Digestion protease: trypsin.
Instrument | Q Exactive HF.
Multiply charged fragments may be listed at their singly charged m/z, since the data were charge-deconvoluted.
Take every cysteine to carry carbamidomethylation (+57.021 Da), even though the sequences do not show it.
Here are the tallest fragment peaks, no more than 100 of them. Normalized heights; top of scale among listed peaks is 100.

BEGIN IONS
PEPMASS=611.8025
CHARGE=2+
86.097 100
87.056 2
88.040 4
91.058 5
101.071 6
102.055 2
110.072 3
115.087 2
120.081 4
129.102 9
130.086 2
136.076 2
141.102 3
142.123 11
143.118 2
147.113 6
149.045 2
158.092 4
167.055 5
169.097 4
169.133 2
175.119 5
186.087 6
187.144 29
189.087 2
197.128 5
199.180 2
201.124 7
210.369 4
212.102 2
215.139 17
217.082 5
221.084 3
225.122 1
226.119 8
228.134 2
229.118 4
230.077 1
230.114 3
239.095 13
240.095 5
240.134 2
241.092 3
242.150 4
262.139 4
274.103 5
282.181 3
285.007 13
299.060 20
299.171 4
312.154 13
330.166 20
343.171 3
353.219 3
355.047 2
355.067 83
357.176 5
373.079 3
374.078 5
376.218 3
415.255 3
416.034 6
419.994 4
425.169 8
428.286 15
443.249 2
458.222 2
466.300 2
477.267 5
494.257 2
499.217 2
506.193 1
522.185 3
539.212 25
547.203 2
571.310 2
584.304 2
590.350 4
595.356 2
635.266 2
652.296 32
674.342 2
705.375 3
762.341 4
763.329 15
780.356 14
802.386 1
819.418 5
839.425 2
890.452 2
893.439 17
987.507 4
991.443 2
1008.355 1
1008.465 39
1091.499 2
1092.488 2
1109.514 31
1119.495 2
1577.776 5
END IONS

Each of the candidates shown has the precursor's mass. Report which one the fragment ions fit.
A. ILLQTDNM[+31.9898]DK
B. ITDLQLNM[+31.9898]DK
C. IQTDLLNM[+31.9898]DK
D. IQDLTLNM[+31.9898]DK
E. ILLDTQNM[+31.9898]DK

Candidate B: ITDLQLNM[+31.9898]DK.

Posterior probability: 90%
Assigned peaks:
m/z 86.097: Imm-L/I
m/z 87.056: Imm-N
m/z 88.040: Imm-D
m/z 101.071: Imm-Q
m/z 129.102: y1-H2O
m/z 130.086: y1-NH3
m/z 147.113: y1
m/z 187.144: a2
m/z 189.087: TD-CO internal
m/z 197.128: b2-H2O
m/z 201.124: DL-CO internal
m/z 215.139: b2
m/z 217.082: TD internal
m/z 228.134: LN internal
m/z 229.118: DL internal
m/z 242.150: LQ internal
m/z 262.139: y2
m/z 312.154: b3-H2O
m/z 330.166: b3
m/z 357.176: DLQ internal
m/z 415.255: a4
m/z 425.169: y3
m/z 443.249: b4
m/z 458.222: TDLQ internal
m/z 506.193: LNM[+31.9898]D internal
m/z 522.185: y4-NH3
m/z 539.212: y4
m/z 571.310: b5
m/z 635.266: y5-NH3
m/z 652.296: y5
m/z 762.341: y6-H2O
m/z 763.329: y6-NH3
m/z 780.356: y6
m/z 893.439: y7
m/z 991.443: y8-NH3
m/z 1008.465: y8
m/z 1091.499: y9-H2O
m/z 1092.488: y9-NH3
m/z 1109.514: y9